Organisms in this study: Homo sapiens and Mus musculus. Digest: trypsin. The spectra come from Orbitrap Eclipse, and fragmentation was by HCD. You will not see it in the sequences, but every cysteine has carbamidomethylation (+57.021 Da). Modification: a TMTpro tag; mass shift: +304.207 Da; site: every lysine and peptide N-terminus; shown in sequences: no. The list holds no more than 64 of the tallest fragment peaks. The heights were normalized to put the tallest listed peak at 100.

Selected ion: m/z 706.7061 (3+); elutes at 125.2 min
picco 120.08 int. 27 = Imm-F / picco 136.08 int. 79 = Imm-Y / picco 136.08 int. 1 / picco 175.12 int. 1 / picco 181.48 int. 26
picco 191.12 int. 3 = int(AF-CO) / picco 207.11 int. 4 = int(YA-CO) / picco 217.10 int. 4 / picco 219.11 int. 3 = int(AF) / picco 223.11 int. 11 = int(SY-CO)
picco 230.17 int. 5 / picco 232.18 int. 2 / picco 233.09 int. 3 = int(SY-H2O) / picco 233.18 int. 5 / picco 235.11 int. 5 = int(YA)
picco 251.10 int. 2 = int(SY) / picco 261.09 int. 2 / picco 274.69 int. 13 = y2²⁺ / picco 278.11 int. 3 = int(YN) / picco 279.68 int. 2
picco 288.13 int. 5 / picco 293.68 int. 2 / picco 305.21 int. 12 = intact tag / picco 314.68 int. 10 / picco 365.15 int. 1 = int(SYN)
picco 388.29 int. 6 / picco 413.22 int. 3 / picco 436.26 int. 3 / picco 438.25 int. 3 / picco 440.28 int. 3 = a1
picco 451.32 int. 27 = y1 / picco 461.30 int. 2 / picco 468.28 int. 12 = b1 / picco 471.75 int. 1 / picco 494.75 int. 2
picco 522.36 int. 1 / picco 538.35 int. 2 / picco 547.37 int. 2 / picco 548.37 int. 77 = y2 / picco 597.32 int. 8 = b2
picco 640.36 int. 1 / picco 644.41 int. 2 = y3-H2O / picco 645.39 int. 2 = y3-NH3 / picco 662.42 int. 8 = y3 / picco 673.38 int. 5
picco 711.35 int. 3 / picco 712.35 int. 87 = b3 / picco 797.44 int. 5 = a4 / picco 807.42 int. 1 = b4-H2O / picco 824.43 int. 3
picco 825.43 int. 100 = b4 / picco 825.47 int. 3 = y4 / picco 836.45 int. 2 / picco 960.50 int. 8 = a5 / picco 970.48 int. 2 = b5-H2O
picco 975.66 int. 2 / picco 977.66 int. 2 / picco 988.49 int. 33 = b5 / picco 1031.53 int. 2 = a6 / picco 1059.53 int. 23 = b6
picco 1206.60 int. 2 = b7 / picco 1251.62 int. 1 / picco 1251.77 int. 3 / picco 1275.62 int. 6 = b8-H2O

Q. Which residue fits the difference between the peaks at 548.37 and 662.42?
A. Subtraction gives 114.05, which matches the residue mass of asparagine (N) (114.04).

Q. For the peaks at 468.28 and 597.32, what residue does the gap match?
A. Observed 129.04, residue mass 129.04, matched to glutamate (E).

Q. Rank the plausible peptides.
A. YEDLYAFSYNPK, 0.99

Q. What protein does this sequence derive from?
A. Phosphatidylinositol-3,5-bisphosphate 3-phosphatase MTMR6 (MTMR6, Q9Y217, Homo sapiens), residues 104 to 115 (not unique: other genes encoding it, 1).

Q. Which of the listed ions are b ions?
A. b1, b2, b3, b4, b5, b6 and b7.

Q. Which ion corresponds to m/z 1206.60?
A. The peak at m/z 1206.60 belongs to b7, i.e. the first 7 residues (YEDLYAF), charge 1+.

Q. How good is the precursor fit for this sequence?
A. The deviation from the calculated m/z of 706.7062 is -0.1 ppm.